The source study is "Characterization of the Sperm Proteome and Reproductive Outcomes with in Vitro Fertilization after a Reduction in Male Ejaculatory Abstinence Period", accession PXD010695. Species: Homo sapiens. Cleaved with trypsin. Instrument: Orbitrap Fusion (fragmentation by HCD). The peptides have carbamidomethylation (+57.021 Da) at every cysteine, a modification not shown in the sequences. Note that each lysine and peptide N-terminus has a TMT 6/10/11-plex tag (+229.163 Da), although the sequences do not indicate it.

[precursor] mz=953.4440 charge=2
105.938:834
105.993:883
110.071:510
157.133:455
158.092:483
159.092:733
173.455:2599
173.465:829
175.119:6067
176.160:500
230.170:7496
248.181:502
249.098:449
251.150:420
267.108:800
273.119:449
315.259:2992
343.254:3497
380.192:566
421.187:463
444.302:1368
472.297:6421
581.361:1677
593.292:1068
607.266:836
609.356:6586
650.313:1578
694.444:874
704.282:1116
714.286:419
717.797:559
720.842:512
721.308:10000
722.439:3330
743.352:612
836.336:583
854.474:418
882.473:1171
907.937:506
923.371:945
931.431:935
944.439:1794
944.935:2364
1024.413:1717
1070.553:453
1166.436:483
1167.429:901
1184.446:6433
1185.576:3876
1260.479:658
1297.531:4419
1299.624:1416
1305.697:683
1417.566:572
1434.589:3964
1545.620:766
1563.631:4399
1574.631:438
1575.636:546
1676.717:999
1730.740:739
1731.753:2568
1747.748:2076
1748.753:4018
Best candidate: IEHICTSDNWMDR (prob. 99%)
PTMs: only the fixed ones | Formula: C77[13C]4H125N22[15N]O26S2 | Calculated mass: 1904.8712 Da | Precursor error: +1.2 ppm | Protein: Epididymal secretory protein E3-beta (EDDM3B, P56851) | Neutral mass: 1904.873 Da | Residues the ladder does not order: M11-D12
Annotation:
* 721.31 = y5
* 230.17 = tag ion
* 609.36 = b3
* 1184.45 = y9
* 472.30 = b2
* 175.12 = y1
* 1297.53 = y10
* 1563.63 = y12
* 1434.59 = y11
* 1185.58 = b8
* 343.25 = b1
* 722.44 = b4
* 315.26 = a1
* 1731.75 = b12
* 944.94 = p-NH3 2+
* 944.44 = p-H2O 2+
* 1024.41 = y8
* 581.36 = a3
* 650.31 = b9 2+
* 1299.62 = b9
* 444.30 = a2
* 882.47 = b5
* 704.28 = y5-NH3
* 593.29 = b8 2+
* 923.37 = y7
* 1167.43 = y9-NH3
* 694.44 = a4
* 607.27 = y4
* 267.11 = int EH
* 1545.62 = y12-H2O
* 159.09 = imm(W)
* 743.35 = b10 2+
* 836.34 = y6
* 1417.57 = y11-NH3
* 380.19 = int EHI
* 717.80 = y11 2+
* 110.07 = imm(H)
* 158.09 = y1-NH3
* 1166.44 = y9-H2O
* 421.19 = y3
* 1070.55 = b7
* 249.10 = int EH-H2O
* 273.12 = y2-NH3
* 251.15 = int HI
* 854.47 = a5